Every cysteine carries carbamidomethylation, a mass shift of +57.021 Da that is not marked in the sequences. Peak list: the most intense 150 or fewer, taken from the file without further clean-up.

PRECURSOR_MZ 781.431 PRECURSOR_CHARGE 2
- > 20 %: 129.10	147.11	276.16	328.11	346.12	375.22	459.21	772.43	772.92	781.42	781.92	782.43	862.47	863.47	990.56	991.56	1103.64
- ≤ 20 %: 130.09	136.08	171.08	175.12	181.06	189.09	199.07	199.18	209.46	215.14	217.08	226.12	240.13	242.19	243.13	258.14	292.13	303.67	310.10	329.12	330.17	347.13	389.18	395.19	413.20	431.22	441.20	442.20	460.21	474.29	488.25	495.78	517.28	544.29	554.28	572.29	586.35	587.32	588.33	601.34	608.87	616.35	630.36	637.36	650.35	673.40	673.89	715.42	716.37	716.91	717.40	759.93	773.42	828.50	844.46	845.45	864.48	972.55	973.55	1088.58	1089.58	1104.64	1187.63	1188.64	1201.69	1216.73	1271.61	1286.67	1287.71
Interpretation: ESEIIKPQYVVEK (high)
Explained intensity: 70%; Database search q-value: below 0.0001; Neutral mass: 1560.847 Da
Fragment annotation: 129.10 [y1-H2O], 130.09 [y1-NH3], 136.08 [immonium Y], 147.11 [y1], 189.09 [a2], 199.07 [b2-H2O], 215.14 [int. EI-CO], 217.08 [b2], 226.12 [int. PQ], 242.19 [int. IK], 243.13 [int. EI], 258.14 [y2-H2O], 276.16 [y2], 292.13 [int. QY], 328.11 [b3-H2O], 329.12 [b3-H2O M+1], 330.17 [int. SEI], 346.12 [b3], 347.13 [b3 M+1], 375.22 [y3], 389.18 [int. PQY], 431.22 [a4], 441.20 [b4-H2O], 442.20 [b4-H2O M+1], 459.21 [b4], 460.21 [b4 M+1], 474.29 [y4], 488.25 [int. PQYV], 495.78 [y8²⁺], 517.28 [int. KPQY], 554.28 [b5-H2O], 572.29 [b5], 587.32 [int. PQYVV], 588.33 [int. PQYVV M+1], 608.87 [y10²⁺], 637.36 [y5], 673.40 [y11²⁺], 673.89 [y11²⁺ M+1], 716.91 [y12²⁺], 772.43 [prec-H2O²⁺], 772.92 [prec-NH3²⁺], 844.46 [y7-H2O], 845.45 [y7-H2O M+1], 862.47 [y7], 863.47 [y7 M+1], 864.48 [y7 M+2], 972.55 [y8-H2O], 990.56 [y8], 991.56 [y8 M+1], 1088.58 [b9], 1089.58 [b9 M+1], 1103.64 [y9], 1104.64 [y9 M+1], 1187.63 [b10], 1188.64 [b10 M+1], 1216.73 [y10]

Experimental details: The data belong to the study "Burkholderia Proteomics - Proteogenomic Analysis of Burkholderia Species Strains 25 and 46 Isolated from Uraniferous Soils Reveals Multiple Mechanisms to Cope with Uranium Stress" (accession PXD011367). The sample is from Burkholderia sp. H5.7(2011). Sample details: strain: SRS-46; genome: SAMN08567954; material: cells; treatment: uranyl nitrate; dose: 1000 µM uranium; time: 1 day; medium: 4 M medium with 0.04% yeast extract. Peptides were generated by digestion with trypsin. The spectra were recorded on Q Exactive.